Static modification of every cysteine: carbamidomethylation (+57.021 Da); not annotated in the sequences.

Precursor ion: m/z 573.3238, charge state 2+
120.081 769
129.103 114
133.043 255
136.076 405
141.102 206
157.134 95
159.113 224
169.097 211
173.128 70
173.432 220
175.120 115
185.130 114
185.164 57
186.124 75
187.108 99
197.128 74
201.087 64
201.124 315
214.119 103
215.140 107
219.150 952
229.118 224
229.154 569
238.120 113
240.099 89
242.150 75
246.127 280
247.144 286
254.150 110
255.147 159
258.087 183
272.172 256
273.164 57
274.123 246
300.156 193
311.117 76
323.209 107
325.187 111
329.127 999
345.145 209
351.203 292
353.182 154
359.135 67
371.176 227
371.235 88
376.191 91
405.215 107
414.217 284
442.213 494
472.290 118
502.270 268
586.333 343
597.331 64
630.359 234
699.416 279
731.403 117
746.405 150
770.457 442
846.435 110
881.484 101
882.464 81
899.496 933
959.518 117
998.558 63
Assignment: FVEALNTVPR [0.99]
Modified residues: none; Molecular formula: C52H84N14O15; Calculated mass: 1144.6241 Da; Precursor mass error: +7.8 ppm; Explained intensity: 37%; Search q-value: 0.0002
Labelled peaks: 120.081 -> F immonium, 175.120 -> y1, 219.150 -> a2, 247.144 -> b2, 255.147 -> y2-NH3, 272.172 -> y2, 300.156 -> int. VEA, 371.235 -> y3, 376.191 -> b3, 472.290 -> y4, 586.333 -> y5, 699.416 -> y6, 770.457 -> y7, 881.484 -> y8-H2O, 882.464 -> y8-NH3, 899.496 -> y8, 998.558 -> y9

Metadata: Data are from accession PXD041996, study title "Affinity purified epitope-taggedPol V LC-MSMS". The specimen is from Arabidopsis thaliana. Experimental condition: strain: T87 cell line; material: cultured cells; genotype: stably expressing 3xFLAG-10xHis-NRPE1 and GFP; extract: anti-FLAG affinity purified Pol V complex; medium: JPL3 medium. Proteins were cut into peptides with trypsin. Spectra were acquired by HCD fragmentation; the instrument was Q Exactive.